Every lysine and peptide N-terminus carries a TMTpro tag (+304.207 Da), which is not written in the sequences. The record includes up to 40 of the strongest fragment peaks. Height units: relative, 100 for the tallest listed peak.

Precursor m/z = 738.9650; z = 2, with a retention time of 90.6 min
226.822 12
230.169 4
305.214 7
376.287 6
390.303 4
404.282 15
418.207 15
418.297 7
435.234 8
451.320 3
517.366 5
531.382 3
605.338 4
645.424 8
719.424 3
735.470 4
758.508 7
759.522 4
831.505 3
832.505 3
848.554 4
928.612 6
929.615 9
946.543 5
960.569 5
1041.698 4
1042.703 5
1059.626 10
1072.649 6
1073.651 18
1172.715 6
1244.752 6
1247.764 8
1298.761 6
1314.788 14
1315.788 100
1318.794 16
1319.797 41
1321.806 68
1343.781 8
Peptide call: ILGFLVAQGVR
P(correct): 0.85
Alternative assignments: something else [0.15]
Modifications: only the fixed ones
Molecular formula: C63[13C]7H118N16[15N]2O16
Calculated mass: 1475.9149 Da
Bond coverage: 4 of 10
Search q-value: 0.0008
Residues the ladder does not order: G3-F4, V6-R11
Annotated peaks: 946.543 = y9, 1059.626 = y10 +L, 418.297 = b1 +I, 531.382 = b2 +L, 735.470 = b4 +GF, 848.554 = b5 +L, 929.615 = b6-H2O, 390.303 = a1, 305.214 = cleaved tag
Looks chimeric with: VLQLLGLPYR [z=2] - 435.234 = y3, 517.366 = b2, 605.338 = y5, 645.424 = b3, 758.508 = b4, 831.505 = y7, 928.612 = b6, 1041.698 = b7, 1072.649 = y9

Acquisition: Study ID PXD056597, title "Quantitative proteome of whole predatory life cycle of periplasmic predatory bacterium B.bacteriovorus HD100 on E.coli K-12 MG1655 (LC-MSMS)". The sample is from Bdellovibrio bacteriovorus HD100. Experimental condition: strain: HD100 and K-12 MG1655; material: cell pellet; genotype: wild type; medium: Ca/HEPES buffer. The proteins were cleaved with trypsin. Mass spectrometer: Orbitrap Fusion Lumos.